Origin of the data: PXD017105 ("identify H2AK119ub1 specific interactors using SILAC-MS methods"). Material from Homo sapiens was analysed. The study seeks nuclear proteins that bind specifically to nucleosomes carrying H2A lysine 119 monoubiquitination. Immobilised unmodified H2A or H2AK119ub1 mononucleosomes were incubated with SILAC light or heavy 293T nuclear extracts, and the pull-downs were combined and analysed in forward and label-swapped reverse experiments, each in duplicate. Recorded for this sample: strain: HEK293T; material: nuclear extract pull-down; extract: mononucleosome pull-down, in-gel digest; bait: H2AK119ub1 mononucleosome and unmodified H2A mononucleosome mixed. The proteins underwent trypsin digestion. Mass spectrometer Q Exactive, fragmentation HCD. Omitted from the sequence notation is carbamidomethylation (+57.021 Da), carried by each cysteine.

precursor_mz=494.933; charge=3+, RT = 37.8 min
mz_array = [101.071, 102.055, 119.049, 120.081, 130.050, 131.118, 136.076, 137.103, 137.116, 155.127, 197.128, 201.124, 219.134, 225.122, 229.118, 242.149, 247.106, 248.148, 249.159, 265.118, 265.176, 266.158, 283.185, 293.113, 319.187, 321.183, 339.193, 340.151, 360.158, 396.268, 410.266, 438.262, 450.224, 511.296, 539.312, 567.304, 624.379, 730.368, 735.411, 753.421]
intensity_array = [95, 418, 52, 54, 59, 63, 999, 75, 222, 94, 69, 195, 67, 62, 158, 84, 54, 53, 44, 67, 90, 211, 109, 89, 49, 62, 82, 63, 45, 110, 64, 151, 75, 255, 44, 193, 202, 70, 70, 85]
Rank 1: K(+8)AMVEYEIDLQK(+8) - 0.99
Modifications: a heavy SILAC label on K1 and a heavy SILAC label on K12 | Elemental formula: C53[13C]12H107N11[15N]4O21S | Calculated mass: 1481.7771 Da | Backbone bonds with an ion: 9 of 11 | Organism: Homo sapiens | Stretches of unproven order: K1-M3
Annotated peaks: 101.071 imm. Q; 102.055 imm. E; 136.076 imm. Y; 137.116 y1-H2O; 155.127 y1; 201.124 internal VE-CO; 229.118 internal VE; 242.149 internal LQ; 265.118 internal EY-CO; 265.176 y2-H2O; 266.158 y2-NH3; 283.185 y2; 293.113 internal EY; 321.183 b3-H2O; 339.193 b3; 360.158 internal MVE; 396.268 y3; 410.266 a4; 438.262 b4; 511.296 y4; 539.312 a5; 567.304 b5; 624.379 y5; 730.368 b6; 735.411 y6-H2O; 753.421 y6